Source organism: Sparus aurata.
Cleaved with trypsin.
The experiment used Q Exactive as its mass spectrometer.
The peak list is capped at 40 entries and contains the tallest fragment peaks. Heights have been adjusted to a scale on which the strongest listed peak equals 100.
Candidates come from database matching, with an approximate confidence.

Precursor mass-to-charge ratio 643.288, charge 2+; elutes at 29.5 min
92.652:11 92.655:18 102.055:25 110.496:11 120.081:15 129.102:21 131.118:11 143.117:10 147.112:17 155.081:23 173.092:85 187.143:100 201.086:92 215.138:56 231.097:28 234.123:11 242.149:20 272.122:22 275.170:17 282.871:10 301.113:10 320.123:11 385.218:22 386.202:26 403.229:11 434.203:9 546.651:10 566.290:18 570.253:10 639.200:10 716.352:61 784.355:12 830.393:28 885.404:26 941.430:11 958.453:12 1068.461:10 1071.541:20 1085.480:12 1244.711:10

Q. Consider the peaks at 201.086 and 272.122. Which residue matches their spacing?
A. The gap amounts to 71.036; the matching residue is alanine (A) at residue mass 71.037.

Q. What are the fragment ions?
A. 201.09 b2 | 173.09 a2 | 885.40 y6 | 386.20 y3-NH3 | 102.06 imm. E | 272.12 b3 | 385.22 y3-H2O | 129.10 y1-H2O | 566.29 y4 | 275.17 y2 | 147.11 y1 | 784.36 y5 | 1085.48 y8 | 403.23 y3 | 1068.46 y8-NH3 | 434.20 y6-H2O 2+

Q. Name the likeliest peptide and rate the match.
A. AEAETW(diox)YQQK [strong, 90%]

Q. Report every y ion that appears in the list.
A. y1, y2, y3, y4, y5, y6 and y8.

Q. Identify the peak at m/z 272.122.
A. Peak at m/z 272.122, assigned b3: the first 3 residues (AEA), charge 1+.